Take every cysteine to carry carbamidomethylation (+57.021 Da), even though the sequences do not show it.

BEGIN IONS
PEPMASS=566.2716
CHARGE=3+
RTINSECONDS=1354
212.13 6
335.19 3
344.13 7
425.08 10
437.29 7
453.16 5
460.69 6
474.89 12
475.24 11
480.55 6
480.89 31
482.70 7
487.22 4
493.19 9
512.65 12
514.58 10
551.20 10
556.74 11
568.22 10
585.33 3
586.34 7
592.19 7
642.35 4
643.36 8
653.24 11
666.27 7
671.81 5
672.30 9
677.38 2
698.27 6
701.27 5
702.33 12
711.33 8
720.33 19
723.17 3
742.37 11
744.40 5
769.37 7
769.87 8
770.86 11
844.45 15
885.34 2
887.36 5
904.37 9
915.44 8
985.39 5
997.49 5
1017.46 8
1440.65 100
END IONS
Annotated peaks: 585.33 y(5), 642.35 y(6) +G, 844.45 y(8) +TT, 671.81 y(12)^2, 720.33 y(13)^2 +P, 480.55 y(13)^3, 769.87 y(14)^2 +V, 556.74 b(11)^2, 711.33 y(13)-H2O^2, 698.27 b(7)-H2O
Top hit: SAVPDMDHTTGEPALR [90%]
Modifications: none
Formula: C70H113N21O26S
Error: +2.6 ppm
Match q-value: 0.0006

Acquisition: Species sampled: Chlamydomonas reinhardtii. Sample conditions: material: purified mitochondria; extract: immunoprecipitation eluate. Digestion: trypsin. The measurements were made on Q Exactive.